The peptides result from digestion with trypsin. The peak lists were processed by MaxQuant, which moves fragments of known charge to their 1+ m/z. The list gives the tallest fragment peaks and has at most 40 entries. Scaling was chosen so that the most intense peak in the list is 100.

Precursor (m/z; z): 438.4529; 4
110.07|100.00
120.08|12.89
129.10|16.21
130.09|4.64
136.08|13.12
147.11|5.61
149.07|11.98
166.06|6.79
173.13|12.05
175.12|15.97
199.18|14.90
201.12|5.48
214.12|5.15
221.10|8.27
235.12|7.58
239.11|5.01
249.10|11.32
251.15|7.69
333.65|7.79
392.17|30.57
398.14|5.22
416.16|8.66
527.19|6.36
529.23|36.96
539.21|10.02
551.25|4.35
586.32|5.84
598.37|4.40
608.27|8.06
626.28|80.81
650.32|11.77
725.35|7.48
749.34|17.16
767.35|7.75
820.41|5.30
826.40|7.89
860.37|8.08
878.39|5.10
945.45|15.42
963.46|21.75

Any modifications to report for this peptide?
Yes. Modification entry: carbamidomethylation on C13.

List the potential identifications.
MQHYDLHTVPHGC[Carbamidomethyl]R
Certainty: confident, 99%

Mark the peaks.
{"y1+ +R": 175.12, "y3+ +GC[Carbamidomethyl]": 392.17, "y4+ +H": 529.23, "y5+ +P": 626.28, "y6+ +V": 725.35, "y7+ +T": 826.40, "y8+ +H": 963.46, "y8-H2O+": 945.45, "int TV-CO": 173.13, "int TV": 201.12, "int HT-H2O": 221.10, "int PH": 235.12, "int HT": 239.11, "int LH": 251.15, "int HYD": 416.16, "H immonium": 110.07, "Y immonium": 136.08}